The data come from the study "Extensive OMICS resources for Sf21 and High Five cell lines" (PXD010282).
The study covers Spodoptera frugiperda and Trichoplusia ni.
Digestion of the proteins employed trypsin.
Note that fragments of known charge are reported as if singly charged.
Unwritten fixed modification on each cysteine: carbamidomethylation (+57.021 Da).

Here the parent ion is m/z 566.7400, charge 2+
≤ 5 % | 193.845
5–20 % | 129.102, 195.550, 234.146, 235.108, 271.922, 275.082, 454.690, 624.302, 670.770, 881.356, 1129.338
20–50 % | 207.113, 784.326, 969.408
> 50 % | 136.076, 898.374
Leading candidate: YANCNFESK
Match confidence: confident, 99%
Modifications: only the fixed ones
Bonds covered: 5 of 8
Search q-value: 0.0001
Protein: Glutathione S-transferase theta-1-like (LOC113501724, A0A7E5WE58)
Protein positions: 23-31
Protein's organism: Trichoplusia ni
Assignments: y2 = 234.146 | y5 = 624.302 | y6 = 784.326 | y7 = 898.374 | y8 = 969.408 | b2 = 235.108 | y1-H2O = 129.102 | y7-NH3 = 881.356 | a2 = 207.113 | int(NC) = 275.082 | Y immonium = 136.076